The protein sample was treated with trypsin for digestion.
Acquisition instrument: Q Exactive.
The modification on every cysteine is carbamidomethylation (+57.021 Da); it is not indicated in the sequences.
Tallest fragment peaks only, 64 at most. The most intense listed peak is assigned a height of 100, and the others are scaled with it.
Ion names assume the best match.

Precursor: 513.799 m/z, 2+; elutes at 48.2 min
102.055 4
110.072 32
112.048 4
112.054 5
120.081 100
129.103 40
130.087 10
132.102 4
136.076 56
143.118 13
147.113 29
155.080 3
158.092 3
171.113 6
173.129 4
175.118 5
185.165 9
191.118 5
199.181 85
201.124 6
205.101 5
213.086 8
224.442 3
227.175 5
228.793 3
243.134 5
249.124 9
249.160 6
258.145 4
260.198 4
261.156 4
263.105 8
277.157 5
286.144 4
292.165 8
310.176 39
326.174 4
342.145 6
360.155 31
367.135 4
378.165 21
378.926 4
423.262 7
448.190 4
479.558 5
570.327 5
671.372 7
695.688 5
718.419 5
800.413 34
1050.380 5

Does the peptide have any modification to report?
No, none.

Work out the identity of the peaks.
y1	147.11
y2	310.18
y3	423.26
y4	570.33
y5	671.37
y6	800.41
b2	227.18
y1-H2O	129.10
y1-NH3	130.09
y2-H2O	292.17
y4-NH3(2+)	277.16
a2	199.18
int. IE	243.13
int. TF	249.12
int. ETF-H2O	360.16
int. ETF	378.17
imm. E	102.06
imm. F	120.08
imm. Y	136.08

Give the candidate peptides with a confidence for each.
LIETFLYK
Estimated probability: 0.99
Other possibilities: n/a

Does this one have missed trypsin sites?
No missed cleavages.

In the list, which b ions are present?
b2.

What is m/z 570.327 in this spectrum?
The peak at m/z 570.327 belongs to y4, i.e. the last 4 residues (FLYK), charge 1+.